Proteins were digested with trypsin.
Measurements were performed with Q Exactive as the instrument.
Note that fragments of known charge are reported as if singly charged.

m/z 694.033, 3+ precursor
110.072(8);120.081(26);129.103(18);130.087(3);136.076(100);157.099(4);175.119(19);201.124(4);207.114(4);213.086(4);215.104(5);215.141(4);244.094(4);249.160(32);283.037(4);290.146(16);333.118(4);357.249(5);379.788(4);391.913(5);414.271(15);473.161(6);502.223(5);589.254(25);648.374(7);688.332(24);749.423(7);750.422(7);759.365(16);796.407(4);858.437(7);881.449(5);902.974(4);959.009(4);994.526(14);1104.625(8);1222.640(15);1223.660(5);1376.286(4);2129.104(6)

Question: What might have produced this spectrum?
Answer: LELGHLSMLLDVAVSPDDR
Estimated probability: 90%

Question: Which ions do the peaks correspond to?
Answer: y5 (589.25); y6 (688.33); y1 (175.12); y2 (290.15); y7 (759.37); b11 (1222.64); b9 (994.53); immonium H (110.07); b7 (750.42); y8 (858.44); b8 (881.45); y4 (502.22); a2 (215.14)

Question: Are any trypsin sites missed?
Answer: The peptide contains none.

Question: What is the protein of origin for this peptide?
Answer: tRNA (guanine-N(7)-)-methyltransferase non-catalytic subunit WDR4 (WDR4, P57081), residues 140 to 158.

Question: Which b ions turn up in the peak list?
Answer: b7, b8, b9 and b11.